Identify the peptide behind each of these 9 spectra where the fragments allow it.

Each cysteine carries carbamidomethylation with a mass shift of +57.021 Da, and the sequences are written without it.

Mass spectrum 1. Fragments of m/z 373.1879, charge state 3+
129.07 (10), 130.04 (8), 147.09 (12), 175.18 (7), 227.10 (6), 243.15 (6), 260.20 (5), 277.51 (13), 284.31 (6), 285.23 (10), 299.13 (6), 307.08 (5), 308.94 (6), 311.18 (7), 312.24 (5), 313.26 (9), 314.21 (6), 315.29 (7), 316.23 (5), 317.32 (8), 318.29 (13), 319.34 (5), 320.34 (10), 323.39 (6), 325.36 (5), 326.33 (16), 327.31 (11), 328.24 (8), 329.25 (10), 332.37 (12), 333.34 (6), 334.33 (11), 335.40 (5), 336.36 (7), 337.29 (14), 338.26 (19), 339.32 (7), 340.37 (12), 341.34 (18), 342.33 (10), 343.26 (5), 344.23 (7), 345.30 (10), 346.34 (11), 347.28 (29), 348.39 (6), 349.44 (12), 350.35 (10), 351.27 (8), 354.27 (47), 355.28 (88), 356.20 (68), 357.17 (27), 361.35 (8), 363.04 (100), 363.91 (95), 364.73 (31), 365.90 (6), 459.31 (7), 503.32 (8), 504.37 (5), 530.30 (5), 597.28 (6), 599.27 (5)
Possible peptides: no peptide assigned

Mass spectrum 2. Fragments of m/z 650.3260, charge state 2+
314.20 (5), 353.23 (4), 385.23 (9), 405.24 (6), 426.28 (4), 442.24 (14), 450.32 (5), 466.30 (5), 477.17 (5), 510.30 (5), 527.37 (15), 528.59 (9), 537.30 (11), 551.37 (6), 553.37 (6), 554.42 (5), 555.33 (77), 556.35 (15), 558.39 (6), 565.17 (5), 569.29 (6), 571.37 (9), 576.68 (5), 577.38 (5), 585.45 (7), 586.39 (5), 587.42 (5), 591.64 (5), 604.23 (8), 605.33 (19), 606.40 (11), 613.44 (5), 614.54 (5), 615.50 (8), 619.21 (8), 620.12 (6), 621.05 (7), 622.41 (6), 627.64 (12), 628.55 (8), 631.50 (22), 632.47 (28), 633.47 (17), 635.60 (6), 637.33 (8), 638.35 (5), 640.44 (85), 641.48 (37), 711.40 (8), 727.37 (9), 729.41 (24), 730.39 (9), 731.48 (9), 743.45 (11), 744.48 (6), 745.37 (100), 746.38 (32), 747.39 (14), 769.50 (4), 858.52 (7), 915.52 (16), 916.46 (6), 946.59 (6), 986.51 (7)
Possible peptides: unidentified

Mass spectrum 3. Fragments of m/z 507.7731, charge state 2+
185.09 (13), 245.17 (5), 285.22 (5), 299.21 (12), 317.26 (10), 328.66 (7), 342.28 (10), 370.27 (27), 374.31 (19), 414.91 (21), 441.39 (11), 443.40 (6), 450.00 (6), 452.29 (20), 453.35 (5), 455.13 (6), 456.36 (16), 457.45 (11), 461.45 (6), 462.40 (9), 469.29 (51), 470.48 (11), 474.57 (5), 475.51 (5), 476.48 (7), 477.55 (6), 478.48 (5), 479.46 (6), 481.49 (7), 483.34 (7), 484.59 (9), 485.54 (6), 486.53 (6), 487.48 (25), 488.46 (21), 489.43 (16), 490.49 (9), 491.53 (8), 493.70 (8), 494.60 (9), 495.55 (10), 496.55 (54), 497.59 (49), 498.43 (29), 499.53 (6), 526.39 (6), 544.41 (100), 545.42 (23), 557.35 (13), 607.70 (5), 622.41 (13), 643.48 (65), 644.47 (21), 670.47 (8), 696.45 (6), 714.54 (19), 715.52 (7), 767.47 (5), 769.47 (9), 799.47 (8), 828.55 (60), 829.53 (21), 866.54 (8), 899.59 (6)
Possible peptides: unassigned

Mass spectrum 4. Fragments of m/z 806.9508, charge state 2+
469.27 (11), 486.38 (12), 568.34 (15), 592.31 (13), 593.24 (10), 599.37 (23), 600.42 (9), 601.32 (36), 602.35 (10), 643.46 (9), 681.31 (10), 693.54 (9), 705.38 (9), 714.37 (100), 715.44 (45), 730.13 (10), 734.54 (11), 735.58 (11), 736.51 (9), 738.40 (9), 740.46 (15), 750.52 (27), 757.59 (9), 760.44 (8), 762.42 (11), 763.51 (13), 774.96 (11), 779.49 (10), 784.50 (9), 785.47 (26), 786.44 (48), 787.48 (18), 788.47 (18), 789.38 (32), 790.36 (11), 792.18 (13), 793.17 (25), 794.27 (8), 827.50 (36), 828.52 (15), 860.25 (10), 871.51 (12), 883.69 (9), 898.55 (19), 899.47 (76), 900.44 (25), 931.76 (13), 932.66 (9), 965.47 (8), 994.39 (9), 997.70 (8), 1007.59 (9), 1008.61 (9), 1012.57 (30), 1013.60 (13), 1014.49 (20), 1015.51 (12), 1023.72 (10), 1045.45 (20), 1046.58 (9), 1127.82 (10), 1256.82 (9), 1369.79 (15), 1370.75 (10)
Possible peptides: {"IMIQDNLWAPRKK": "80%"}
Explained peaks:
469.27 11 b4-NH3
486.38 12 b4
568.34 15 unknown
592.31 13 unknown
593.24 10 unknown
599.37 23 y5
600.42 9 y5 13C
601.32 36 b5
602.35 10 b5 13C
643.46 9 unknown
681.31 10 unknown
693.54 9 unknown
705.38 9 unknown
714.37 100 unknown
715.44 45 unknown
730.13 10 unknown
734.54 11 unknown
735.58 11 unknown
736.51 9 unknown
738.40 9 unknown
740.46 15 unknown
750.52 27 y12++
757.59 9 unknown
760.44 8 unknown
762.42 11 unknown
763.51 13 unknown
774.96 11 unknown
779.49 10 unknown
784.50 9 unknown
785.47 26 y6
786.44 48 unknown
787.48 18 unknown
788.47 18 unknown
789.38 32 unknown
790.36 11 unknown
792.18 13 unknown
793.17 25 unknown
794.27 8 unknown
827.50 36 unknown
828.52 15 unknown
860.25 10 unknown
871.51 12 unknown
883.69 9 unknown
898.55 19 y7
899.47 76 unknown
900.44 25 unknown
931.76 13 unknown
932.66 9 unknown
965.47 8 unknown
994.39 9 unknown
997.70 8 unknown
1007.59 9 unknown
1008.61 9 unknown
1012.57 30 y8
1013.60 13 y8 13C
1014.49 20 b8
1015.51 12 b8 13C
1023.72 10 unknown
1045.45 20 unknown
1046.58 9 unknown
1127.82 10 unknown
1256.82 9 unknown
1369.79 15 unknown
1370.75 10 unknown

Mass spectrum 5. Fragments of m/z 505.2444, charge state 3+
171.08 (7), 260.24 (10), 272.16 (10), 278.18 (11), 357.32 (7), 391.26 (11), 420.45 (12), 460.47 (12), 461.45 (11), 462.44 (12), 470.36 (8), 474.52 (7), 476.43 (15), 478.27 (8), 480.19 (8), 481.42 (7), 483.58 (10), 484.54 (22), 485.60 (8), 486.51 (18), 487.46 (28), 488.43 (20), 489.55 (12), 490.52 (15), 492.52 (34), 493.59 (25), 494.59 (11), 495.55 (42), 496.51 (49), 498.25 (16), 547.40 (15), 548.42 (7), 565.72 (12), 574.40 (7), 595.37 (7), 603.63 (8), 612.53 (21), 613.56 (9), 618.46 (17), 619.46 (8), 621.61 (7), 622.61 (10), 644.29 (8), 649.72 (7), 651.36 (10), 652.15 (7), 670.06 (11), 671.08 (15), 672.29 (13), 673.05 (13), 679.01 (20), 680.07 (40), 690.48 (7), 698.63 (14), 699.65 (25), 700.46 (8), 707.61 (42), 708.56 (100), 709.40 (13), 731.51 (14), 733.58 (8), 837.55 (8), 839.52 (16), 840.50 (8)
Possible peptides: unknown

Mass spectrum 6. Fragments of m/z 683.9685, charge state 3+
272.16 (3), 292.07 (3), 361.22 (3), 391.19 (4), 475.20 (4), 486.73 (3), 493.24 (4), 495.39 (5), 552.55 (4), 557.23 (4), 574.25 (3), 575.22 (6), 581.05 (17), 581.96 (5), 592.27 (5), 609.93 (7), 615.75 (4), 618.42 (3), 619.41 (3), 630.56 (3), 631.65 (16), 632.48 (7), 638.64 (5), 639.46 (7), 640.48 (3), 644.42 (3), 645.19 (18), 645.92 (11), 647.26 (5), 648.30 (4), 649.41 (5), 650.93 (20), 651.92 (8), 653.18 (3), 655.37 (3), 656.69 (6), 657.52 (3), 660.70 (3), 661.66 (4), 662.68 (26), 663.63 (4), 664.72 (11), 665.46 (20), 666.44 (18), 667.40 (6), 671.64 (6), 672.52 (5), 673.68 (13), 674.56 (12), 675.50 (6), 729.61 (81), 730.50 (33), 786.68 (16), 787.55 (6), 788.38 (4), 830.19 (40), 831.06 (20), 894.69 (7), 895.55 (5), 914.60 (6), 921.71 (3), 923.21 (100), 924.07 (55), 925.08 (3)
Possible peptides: no reliable match

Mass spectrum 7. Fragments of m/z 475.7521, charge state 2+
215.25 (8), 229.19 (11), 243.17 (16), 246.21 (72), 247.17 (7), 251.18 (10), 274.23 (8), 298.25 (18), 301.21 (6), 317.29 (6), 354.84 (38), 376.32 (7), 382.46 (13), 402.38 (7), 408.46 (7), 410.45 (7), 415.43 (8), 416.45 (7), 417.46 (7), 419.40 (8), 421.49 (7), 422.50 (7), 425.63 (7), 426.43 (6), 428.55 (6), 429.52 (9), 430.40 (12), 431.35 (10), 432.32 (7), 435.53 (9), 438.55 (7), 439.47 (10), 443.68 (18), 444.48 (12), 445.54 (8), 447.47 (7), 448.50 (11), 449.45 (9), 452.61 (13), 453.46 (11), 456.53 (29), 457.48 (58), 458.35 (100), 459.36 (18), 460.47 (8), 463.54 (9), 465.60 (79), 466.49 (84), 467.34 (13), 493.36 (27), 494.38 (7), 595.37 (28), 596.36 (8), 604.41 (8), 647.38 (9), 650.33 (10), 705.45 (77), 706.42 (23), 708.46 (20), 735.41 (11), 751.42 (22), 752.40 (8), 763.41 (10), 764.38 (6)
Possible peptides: {"LEIHPDAR": "75%"}
Explained peaks:
215.25 8 a2
229.19 11 y2-NH3
243.17 16 b2
246.21 72 y2
247.17 7 unknown
251.18 10 unknown
274.23 8 unknown
298.25 18 y5++
301.21 6 unknown
317.29 6 unknown
354.84 38 y6++
376.32 7 unknown
382.46 13 unknown
402.38 7 unknown
408.46 7 unknown
410.45 7 unknown
415.43 8 unknown
416.45 7 unknown
417.46 7 unknown
419.40 8 y7++
421.49 7 unknown
422.50 7 unknown
425.63 7 unknown
426.43 6 unknown
428.55 6 unknown
429.52 9 unknown
430.40 12 unknown
431.35 10 unknown
432.32 7 unknown
435.53 9 unknown
438.55 7 unknown
439.47 10 unknown
443.68 18 unknown
444.48 12 unknown
445.54 8 unknown
447.47 7 unknown
448.50 11 unknown
449.45 9 unknown
452.61 13 unknown
453.46 11 unknown
456.53 29 unknown
457.48 58 unknown
458.35 100 y4
459.36 18 y4 13C
460.47 8 unknown
463.54 9 unknown
465.60 79 unknown
466.49 84 precursor-H2O++
467.34 13 unknown
493.36 27 b4
494.38 7 b4 13C
595.37 28 y5
596.36 8 y5 13C
604.41 8 unknown
647.38 9 unknown
650.33 10 unknown
705.45 77 b6
706.42 23 b6 13C
708.46 20 y6
735.41 11 unknown
751.42 22 unknown
752.40 8 unknown
763.41 10 unknown
764.38 6 unknown

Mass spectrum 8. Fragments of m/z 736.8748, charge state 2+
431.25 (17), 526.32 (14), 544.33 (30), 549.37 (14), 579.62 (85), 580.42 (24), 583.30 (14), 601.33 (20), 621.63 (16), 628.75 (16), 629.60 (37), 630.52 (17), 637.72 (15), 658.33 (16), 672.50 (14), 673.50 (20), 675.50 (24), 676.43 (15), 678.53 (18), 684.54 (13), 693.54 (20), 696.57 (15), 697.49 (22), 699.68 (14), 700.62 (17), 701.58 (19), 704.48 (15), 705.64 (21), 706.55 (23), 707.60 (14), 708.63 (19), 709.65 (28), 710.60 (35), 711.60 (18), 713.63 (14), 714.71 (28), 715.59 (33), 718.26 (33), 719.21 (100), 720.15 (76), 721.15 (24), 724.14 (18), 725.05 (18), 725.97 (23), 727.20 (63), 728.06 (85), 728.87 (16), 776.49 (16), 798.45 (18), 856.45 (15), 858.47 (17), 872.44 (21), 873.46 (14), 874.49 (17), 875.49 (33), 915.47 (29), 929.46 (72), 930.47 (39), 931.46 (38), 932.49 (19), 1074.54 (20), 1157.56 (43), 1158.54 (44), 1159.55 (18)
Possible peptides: unassigned

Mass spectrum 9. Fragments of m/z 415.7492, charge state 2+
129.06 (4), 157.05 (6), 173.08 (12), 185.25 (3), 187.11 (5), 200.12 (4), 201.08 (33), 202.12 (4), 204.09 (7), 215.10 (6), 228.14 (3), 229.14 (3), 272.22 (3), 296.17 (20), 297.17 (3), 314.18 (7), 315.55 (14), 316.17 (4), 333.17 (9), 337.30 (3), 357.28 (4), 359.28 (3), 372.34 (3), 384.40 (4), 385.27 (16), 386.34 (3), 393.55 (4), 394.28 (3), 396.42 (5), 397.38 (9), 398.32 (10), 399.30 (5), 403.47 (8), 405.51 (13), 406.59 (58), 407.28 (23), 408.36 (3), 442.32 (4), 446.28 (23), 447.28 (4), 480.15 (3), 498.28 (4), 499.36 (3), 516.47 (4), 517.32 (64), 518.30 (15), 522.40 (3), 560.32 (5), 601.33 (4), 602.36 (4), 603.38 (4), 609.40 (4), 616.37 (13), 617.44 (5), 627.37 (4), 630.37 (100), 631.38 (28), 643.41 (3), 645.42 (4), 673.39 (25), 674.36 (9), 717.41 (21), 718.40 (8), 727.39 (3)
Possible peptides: {"LSIAIEGK": "95%"}
Explained peaks:
129.06 4 y1-H2O
157.05 6 unknown
173.08 12 a2
185.25 3 unknown
187.11 5 y2-NH3
200.12 4 unknown
201.08 33 b2
202.12 4 unknown
204.09 7 y2
215.10 6 unknown
228.14 3 unknown
229.14 3 unknown
272.22 3 unknown
296.17 20 b3-H2O
297.17 3 unknown
314.18 7 b3
315.55 14 unknown
316.17 4 unknown
333.17 9 y3
337.30 3 unknown
357.28 4 a4
359.28 3 unknown
372.34 3 unknown
384.40 4 unknown
385.27 16 b4
386.34 3 b4 13C
393.55 4 unknown
394.28 3 unknown
396.42 5 unknown
397.38 9 unknown
398.32 10 unknown
399.30 5 unknown
403.47 8 unknown
405.51 13 unknown
406.59 58 precursor-H2O++
407.28 23 unknown
408.36 3 unknown
442.32 4 unknown
446.28 23 y4
447.28 4 y4 13C
480.15 3 unknown
498.28 4 b5
499.36 3 unknown
516.47 4 unknown
517.32 64 y5
518.30 15 y5 13C
522.40 3 unknown
560.32 5 unknown
601.33 4 unknown
602.36 4 unknown
603.38 4 unknown
609.40 4 b6-H2O
616.37 13 unknown
617.44 5 unknown
627.37 4 b6
630.37 100 y6
631.38 28 y6 13C
643.41 3 unknown
645.42 4 unknown
673.39 25 unknown
674.36 9 unknown
717.41 21 y7
718.40 8 y7 13C
727.39 3 unknown

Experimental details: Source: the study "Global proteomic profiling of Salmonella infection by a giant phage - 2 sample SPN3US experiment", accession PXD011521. Proteins were proteolysed with trypsin. The peptides were measured on LTQ Orbitrap Velos. Low-resolution MS/MS; allow 0.5 m/z on fragment masses.